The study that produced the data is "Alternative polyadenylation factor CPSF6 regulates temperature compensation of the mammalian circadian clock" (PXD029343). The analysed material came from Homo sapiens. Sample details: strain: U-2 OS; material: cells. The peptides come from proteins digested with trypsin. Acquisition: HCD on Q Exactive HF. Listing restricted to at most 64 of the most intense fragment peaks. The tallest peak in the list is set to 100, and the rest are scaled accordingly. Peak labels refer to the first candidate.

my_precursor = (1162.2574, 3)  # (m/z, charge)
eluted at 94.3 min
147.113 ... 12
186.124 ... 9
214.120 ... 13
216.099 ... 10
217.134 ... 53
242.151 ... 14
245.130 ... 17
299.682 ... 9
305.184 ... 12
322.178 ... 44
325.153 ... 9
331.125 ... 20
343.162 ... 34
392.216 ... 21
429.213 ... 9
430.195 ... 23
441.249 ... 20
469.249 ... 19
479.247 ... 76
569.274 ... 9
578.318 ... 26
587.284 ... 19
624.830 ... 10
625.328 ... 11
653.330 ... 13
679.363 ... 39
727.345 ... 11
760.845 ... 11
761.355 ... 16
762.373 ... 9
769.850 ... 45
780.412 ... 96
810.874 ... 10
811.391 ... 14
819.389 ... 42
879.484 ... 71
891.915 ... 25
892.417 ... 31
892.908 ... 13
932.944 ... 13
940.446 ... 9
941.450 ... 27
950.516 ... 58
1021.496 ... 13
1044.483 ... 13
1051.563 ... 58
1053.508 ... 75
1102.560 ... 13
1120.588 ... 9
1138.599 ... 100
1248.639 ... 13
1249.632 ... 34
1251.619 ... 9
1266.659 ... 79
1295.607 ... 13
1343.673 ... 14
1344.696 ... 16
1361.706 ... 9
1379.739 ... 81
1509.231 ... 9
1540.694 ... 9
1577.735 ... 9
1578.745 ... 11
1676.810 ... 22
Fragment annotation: y1 at 147.113 | internal-NV-CO at 186.124 | internal-NV at 214.120 | internal-QS at 216.099 | internal-PF-CO at 217.134 | internal-IQ at 242.151 | internal-PF at 245.130 | y3 at 305.184 | b3 at 322.178 | internal-ENV-H2O at 325.153 | internal-SEN at 331.125 | internal-ENV at 343.162 | y4 at 392.216 | internal-PFPS at 429.213 | internal-VSEN at 430.195 | a4 at 441.249 | b4 at 469.249 | y5 at 479.247 | y6 at 578.318 | internal-PFPSGT at 587.284 | y13-H2O++ at 624.830 | y13-NH3++ at 625.328 | b6 at 653.330 | y7 at 679.363 | y8 at 780.412 | b8 at 811.391 | y9 at 879.484 | y10 at 950.516 | y11 at 1051.563 | b20++ at 1053.508 | y12-H2O at 1120.588 | y12 at 1138.599 | y13-H2O at 1248.639 | y13-NH3 at 1249.632 | y13 at 1266.659 | b13 at 1343.673 | y14 at 1379.739 | b15 at 1577.735 | b15 isotope at 1578.745 | b16 at 1676.810
Potential peptides:
* [Gln->pyro-Glu]-QIPFPSGTPLHANSM[Oxidation]VSENVIQSTAVTTVSSGTK - very strong
Molecular formula: C150H242N40O53S | Calculated monoisotopic mass: 3483.7192 Da | Mass error: +8.9 ppm | Bonds covered: 20 of 33 | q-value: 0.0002 | From protein: Aminoacyl tRNA synthase complex-interacting multifunctional protein 1 (AIMP1, Q12904) | Organism: Homo sapiens | Observed mass: 3483.750 Da